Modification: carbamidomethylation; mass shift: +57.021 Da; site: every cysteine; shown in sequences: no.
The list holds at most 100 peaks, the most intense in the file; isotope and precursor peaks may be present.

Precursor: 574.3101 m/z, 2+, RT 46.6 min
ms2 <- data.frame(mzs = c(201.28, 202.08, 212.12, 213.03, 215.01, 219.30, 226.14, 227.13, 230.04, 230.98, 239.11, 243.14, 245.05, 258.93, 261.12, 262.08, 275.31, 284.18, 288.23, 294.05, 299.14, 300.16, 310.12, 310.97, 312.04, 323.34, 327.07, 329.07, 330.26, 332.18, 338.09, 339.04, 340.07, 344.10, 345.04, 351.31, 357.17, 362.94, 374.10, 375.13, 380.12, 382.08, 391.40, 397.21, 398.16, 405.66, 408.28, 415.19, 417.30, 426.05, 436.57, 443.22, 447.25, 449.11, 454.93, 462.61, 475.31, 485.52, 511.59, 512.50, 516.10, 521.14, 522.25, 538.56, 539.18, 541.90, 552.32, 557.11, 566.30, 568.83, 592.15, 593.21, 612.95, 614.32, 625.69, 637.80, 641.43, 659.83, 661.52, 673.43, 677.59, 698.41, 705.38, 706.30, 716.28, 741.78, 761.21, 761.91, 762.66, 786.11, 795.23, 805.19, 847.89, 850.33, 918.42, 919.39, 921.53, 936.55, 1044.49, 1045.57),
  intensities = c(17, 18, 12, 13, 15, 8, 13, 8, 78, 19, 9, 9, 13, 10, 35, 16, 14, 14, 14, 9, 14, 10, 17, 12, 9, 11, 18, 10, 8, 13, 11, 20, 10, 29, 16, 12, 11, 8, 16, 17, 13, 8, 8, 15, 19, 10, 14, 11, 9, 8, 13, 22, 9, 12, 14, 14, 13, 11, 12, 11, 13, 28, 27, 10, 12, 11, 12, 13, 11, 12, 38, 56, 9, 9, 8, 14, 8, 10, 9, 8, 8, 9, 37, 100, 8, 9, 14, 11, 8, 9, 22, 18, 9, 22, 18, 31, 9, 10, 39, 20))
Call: NDNVLAFLNK (0.99)
Cleavages seen: 5 of 9; Protein match: Fc receptor-like protein 5 (FCRL5, Q96RD9); Position in protein: 138-147; Measured neutral mass: 1146.606 Da; Stretches of unproven order: N1-D2, A6-L8, N9-K10
Ion assignments: a2 at 202.08; b2-H2O at 212.12; b2-NH3 at 213.03; b2 at 230.04; y2-H2O at 243.14; y2 at 261.12; b3-NH3 at 327.07; b3 at 344.10; y3-NH3 at 357.17; a4 at 415.19; b4-NH3 at 426.05; b4 at 443.22; b5-NH3 at 539.18; y5 at 592.15; y6 at 705.38; y8 at 918.42

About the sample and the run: Sample organism: Homo sapiens. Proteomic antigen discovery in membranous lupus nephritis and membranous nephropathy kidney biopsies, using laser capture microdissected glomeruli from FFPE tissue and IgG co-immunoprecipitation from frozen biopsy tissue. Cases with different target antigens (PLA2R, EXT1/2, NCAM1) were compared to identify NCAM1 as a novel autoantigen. Proteolysis: trypsin. Instrument: Orbitrap Fusion Lumos. Fragment tolerance: 0.5 m/z.